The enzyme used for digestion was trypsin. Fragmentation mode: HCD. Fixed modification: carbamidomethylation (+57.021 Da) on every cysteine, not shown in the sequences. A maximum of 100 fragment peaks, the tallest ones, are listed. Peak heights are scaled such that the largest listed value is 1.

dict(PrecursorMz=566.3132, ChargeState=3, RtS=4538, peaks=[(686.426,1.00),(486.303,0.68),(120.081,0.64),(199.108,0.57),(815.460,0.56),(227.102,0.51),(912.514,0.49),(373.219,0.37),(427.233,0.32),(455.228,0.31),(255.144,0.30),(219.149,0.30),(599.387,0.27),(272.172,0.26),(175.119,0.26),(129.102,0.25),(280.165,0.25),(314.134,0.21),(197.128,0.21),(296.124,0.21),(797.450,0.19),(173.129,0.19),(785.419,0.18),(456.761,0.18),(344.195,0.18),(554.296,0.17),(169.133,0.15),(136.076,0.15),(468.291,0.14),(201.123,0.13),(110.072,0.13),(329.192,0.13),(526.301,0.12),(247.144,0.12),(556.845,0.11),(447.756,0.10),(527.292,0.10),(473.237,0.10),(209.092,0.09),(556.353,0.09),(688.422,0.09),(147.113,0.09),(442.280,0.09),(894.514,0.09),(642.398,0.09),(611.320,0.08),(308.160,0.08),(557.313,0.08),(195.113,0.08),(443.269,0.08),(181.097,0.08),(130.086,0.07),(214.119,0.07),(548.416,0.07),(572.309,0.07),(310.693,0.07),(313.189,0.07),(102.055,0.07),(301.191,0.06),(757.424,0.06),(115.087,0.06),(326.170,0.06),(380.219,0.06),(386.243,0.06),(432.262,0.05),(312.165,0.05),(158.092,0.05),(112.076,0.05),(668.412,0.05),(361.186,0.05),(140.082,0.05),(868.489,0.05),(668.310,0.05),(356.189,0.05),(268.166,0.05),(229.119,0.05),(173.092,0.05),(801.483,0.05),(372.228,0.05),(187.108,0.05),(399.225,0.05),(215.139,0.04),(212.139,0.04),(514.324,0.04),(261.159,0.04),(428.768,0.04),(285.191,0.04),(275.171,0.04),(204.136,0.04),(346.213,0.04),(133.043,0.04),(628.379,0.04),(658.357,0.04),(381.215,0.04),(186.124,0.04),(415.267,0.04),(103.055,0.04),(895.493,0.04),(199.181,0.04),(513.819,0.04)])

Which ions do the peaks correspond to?
- y1+, 175.12
- y2+, 272.17
- y3+, 373.22
- y4+, 486.30
- y5+, 599.39
- y6+, 686.43
- y7+, 815.46
- y8+, 912.51
- y8++, 456.76
- b2+, 227.10
- b3+, 326.17
- b4+, 473.24
- b5+, 572.31
- b8+, 785.42
- y1-NH3+, 158.09
- y2-NH3+, 255.14
- y3-NH3+, 356.19
- y4-H2O+, 468.29
- y6-H2O+, 668.41
- y7-H2O+, 797.45
- y7-H2O++, 399.23
- y8-NH3+, 895.49
- y8-H2O++, 447.76
- b2-H2O+, 209.09
- b3-H2O+, 308.16
- b4-H2O+, 455.23
- b5-H2O+, 554.30
- b6-H2O+, 611.32
- a1+, 102.06
- a2+, 199.11
- a8+, 757.42
- internal-PV-CO, 169.13
- internal-SL-CO, 173.13
- internal-PV, 197.13
- internal-SL, 201.12
- internal-VGG, 214.12
- internal-LT, 215.14
- internal-VF-CO, 219.15
- internal-VF, 247.14
- internal-PES-H2O, 296.12
- internal-VGGV, 313.19
- internal-PES, 314.13
- internal-PVF, 344.20
- internal-VFV, 346.21
- internal-FVGG, 361.19
- internal-PVFV, 443.27
- imm. F, 120.08

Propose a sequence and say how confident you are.
EPVFVGGVPESLLTPR (very high)

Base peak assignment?
The peak at m/z 686.426 is y6+: the last 6 residues (SLLTPR), charge 1+.

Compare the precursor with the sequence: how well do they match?
The m/z should be 566.3138 in theory, so the error is -1.1 ppm.

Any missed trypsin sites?
None were missed.